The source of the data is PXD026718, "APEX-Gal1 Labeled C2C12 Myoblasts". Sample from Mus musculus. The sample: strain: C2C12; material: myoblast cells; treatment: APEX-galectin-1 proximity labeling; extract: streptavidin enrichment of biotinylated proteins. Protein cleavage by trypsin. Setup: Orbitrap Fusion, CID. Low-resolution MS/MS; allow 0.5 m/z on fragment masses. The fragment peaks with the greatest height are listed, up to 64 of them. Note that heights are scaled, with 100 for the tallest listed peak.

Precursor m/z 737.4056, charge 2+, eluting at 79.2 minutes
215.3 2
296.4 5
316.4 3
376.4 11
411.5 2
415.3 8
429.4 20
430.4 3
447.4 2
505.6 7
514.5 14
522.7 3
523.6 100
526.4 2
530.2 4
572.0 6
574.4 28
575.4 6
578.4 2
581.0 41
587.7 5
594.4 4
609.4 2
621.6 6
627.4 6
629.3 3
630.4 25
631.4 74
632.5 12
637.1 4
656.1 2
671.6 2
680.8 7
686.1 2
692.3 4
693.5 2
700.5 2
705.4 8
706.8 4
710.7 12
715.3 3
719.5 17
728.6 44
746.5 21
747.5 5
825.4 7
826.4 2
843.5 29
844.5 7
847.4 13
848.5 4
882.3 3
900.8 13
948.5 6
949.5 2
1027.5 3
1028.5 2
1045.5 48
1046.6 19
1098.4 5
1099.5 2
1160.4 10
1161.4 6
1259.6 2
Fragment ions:
y1 376.4
y3 574.4
y4 631.4
y5 746.5
y6 847.4
y7 948.5
y8 1045.5
y8^2+ 523.6
y9 1160.4
y9^2+ 581.0
y10^2+ 630.4
b2 215.3
b4 429.4
b5 526.4
b6 627.4
b8 843.5
b9 900.8
y8-18 1027.5
y8-18^2+ 514.5
b3-18 296.4
b6-18 609.4
b8-18 825.4
b9-18 882.3
parent-18^2+ 728.6
b4 isotope 430.4
y3 isotope 575.4
y4 isotope 632.5
y5 isotope 747.5
b8-18 isotope 826.4
b8 isotope 844.5
y6 isotope 848.5
y7 isotope 949.5
y8 isotope 1046.6
y9 isotope 1161.4
Peptide: ITVDPTTDGPTK[TMT6plex] [99%]
Formula: C61[13C]4H109N14[15N]O23
Bond coverage: 9 of 11
Protein: Collagen alpha-1(XII) chain (Col12a1, Q60847)
Position in protein: 57-68
Precursor neutral mass: 1472.797 Da
Stretches of unproven order: I1-T2, P10-T11